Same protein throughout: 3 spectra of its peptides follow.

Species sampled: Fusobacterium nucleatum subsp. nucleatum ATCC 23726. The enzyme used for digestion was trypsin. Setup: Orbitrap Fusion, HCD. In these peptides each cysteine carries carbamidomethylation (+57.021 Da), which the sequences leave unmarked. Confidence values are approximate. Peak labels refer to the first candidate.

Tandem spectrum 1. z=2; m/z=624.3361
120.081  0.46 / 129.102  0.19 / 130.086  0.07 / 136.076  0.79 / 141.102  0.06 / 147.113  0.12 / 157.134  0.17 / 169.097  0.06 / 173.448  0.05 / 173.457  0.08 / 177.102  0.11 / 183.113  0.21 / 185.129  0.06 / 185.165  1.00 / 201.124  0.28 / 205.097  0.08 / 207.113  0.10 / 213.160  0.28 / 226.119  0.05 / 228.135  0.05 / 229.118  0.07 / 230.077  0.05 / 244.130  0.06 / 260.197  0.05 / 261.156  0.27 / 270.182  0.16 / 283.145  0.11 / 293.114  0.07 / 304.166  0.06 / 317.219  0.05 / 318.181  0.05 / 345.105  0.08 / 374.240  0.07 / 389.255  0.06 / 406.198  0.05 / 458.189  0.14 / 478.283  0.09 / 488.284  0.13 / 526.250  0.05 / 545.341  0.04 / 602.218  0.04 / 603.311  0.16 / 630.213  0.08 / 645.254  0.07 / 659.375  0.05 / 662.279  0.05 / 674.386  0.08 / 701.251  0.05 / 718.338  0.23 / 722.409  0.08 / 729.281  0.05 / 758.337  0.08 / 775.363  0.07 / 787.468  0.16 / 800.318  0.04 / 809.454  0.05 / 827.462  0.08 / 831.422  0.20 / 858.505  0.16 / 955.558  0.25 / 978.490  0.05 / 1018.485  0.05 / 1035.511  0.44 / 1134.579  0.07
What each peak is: 147.11 [y1] | 261.16 [y2] | 374.24 [y3] | 488.28 [y4] | 603.31 [y5] | 718.34 [y6] | 831.42 [y7] | 978.49 [y8] | 1035.51 [y9] | 1134.58 [y10] | 213.16 [b2] | 270.18 [b3] | 129.10 [y1-18] | 130.09 [y1-17] | 244.13 [y2-17] | 1018.49 [y9-17] | 185.17 [a2] | 177.10 [int GF-28] | 201.12 [int LD-28] | 205.10 [int GF] | 228.14 [int NI] | 229.12 [int LD] | 230.08 [int DN] | 304.17 [int VGF] | 318.18 [int GFL] | 345.11 [int DDN] | 458.19 [int LDDN] | 120.08 [F immonium]
Top hit: IVGFLDDNINK 99%

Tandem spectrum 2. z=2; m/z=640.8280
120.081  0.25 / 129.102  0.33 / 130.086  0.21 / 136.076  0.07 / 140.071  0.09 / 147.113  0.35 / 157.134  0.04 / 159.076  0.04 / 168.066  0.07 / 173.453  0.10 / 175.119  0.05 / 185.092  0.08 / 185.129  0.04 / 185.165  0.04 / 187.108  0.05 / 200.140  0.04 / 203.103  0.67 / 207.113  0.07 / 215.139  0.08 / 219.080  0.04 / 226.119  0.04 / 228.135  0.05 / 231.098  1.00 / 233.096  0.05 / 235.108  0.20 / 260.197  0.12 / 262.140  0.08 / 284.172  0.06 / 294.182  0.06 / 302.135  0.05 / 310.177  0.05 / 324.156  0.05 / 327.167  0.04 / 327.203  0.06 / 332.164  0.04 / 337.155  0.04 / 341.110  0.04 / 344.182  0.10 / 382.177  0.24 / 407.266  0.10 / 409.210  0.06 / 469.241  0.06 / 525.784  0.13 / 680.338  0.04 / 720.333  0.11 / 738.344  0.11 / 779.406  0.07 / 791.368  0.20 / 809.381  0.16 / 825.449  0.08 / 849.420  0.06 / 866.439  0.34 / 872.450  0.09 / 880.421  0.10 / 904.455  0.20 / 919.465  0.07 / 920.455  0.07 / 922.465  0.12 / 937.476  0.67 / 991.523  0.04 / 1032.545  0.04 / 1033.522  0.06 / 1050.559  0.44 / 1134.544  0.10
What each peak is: 147.11 [y1] | 262.14 [y2] | 409.21 [y3] | 680.34 [y5] | 779.41 [y6] | 866.44 [y7] | 937.48 [y8] | 469.24 [y8^2] | 1050.56 [y9] | 525.78 [y9^2] | 231.10 [b2] | 344.18 [b3] | 872.45 [b8] | 1134.54 [b10] | 129.10 [y1-18] | 130.09 [y1-17] | 849.42 [y7-17] | 919.47 [y8-18] | 920.46 [y8-17] | 1032.55 [y9-18] | 203.10 [a2] | 157.13 [int IA-28] | 159.08 [int AS] | 185.13 [int IA] | 187.11 [int SV] | 120.08 [F immonium]
Top hit: TEIASVRDFDK 99%

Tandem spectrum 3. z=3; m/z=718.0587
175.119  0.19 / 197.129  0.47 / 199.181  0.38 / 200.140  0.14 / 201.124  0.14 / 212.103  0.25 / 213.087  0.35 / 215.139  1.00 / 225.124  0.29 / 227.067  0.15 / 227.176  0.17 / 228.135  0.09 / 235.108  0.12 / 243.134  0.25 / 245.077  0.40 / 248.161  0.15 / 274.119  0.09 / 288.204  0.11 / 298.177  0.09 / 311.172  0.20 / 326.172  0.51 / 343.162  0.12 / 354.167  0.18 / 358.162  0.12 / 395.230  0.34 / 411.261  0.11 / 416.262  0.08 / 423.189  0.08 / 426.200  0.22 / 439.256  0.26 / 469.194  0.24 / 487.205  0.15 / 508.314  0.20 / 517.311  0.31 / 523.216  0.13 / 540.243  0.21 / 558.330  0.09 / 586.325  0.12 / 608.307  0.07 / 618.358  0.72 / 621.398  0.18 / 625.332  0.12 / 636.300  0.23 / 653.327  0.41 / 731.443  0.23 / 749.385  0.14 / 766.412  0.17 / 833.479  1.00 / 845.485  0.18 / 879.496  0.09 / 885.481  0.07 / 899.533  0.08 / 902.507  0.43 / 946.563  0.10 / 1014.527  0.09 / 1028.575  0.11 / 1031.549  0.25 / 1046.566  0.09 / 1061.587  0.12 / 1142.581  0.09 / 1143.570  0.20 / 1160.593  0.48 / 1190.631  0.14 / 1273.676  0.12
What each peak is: 175.12 [y1] | 288.20 [y2] | 416.26 [y3] | 517.31 [y4] | 618.36 [y5] | 731.44 [y6] | 845.49 [y7] | 902.51 [y8] | 1031.55 [y9] | 1160.59 [y10] | 1273.68 [y11] | 227.18 [b2] | 766.41 [b7] | 879.50 [b8] | 885.48 [y8-17] | 1014.53 [y9-17] | 1142.58 [y10-18] | 1143.57 [y10-17] | 749.39 [b7-17] | 199.18 [a2] | 311.17 [int PNV] | 343.16 [int DNL] | 426.20 [int PNVD] | 540.24 [int PNVDN] | 653.33 [int PNVDNL]
Top hit: ILPNVDNLIEEGNLTTQLR 99%
Another precursor seems to contribute: EIEDIPDILFTK, charge 2, m/z 716.88; its peaks: 243.13 [b2] | 248.16 [y2] | 395.23 [y3] | 487.21 [b4] | 508.31 [y4] | 621.40 [y5] | 833.48 [y7] | 946.56 [y8] | 1061.59 [y9] | 1190.63 [y10]

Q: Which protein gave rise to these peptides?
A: Polysaccharide biosynthesis protein (cap5D, D5RFH5).

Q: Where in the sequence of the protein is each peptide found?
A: IVGFLDDNINK (167-177), ILPNVDNLIEEGNLTTQLR (235-253), TEIASVRDFDK (335-345).

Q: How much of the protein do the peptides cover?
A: The protein has 607 residues and they cover 41 of them (7%).